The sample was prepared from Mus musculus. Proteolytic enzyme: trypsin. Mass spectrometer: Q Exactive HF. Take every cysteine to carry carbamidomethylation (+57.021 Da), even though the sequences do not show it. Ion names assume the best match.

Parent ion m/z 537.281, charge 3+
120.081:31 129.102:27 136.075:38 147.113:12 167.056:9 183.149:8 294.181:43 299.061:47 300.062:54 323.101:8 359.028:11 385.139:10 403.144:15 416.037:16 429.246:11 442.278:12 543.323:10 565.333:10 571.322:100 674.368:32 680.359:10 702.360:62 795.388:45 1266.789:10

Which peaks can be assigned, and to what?
120.081 is imm(F) | 129.102 is y1-H2O | 147.113 is y1 | 294.181 is y2 | 403.144 is internal DDTA | 442.278 is b4 | 543.323 is a5 | 565.333 is y5 | 571.322 is b5 | 674.368 is a6 | 680.359 is y6 | 702.360 is b6 | 795.388 is y7

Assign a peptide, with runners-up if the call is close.
RTLAEMIDDTAVFK (prob. 99%)

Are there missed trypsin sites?
The number of missed sites is 1: after R1.

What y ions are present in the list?
y1, y2, y5, y6 and y7.

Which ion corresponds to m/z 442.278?
Peak m/z 442.278 -> b4: the first 4 residues (RTLA), charge 1+.